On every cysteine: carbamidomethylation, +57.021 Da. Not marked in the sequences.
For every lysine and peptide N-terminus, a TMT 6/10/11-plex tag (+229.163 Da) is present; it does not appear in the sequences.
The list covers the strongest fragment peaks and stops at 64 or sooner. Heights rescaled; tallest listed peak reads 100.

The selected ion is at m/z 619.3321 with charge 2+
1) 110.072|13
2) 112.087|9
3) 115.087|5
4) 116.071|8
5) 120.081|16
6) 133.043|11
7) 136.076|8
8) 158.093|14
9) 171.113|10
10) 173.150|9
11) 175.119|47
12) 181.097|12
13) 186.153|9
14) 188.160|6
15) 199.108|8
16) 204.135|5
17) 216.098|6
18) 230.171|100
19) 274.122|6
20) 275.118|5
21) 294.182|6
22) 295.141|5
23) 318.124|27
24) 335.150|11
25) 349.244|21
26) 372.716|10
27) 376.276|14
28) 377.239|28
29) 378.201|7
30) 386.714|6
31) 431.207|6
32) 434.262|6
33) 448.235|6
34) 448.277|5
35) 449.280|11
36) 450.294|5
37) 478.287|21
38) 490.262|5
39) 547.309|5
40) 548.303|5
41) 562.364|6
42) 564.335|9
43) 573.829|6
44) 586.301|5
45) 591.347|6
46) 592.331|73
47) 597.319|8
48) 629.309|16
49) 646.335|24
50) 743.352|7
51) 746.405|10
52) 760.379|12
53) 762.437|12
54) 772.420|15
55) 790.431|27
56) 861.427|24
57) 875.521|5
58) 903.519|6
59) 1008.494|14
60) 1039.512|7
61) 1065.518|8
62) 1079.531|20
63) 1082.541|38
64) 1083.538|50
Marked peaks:
175.119,y1
335.150,y2
448.235,y3
646.335,y5
760.379,y6
861.427,y7
377.239,b1
478.287,b2
592.331,b3
790.431,b5
903.519,b6
158.093,y1-NH3
318.124,y2-NH3
629.309,y5-NH3
743.352,y6-NH3
772.420,b5-H2O
349.244,a1
450.294,a2
564.335,a3
762.437,a5
875.521,a6
171.113,internal PT-CO
181.097,internal PT-H2O
199.108,internal PT
216.098,internal TN
274.122,internal IC
112.087,immonium R-NH3
120.081,immonium F
133.043,immonium C(cam)
230.171,intact tag
Best match: FTNPTICR - almost certain, 99%
Calculated monoisotopic mass: 1236.6488 Da; Error: +0.7 ppm; Intensity explained: 63%; Cleavages seen: 6 of 7; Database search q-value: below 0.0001; Observed mass: 1236.650 Da

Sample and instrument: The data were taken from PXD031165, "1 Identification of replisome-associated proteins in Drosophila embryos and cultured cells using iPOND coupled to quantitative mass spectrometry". Material from Drosophila melanogaster was analysed. Digest: trypsin. Dissociation method: HCD.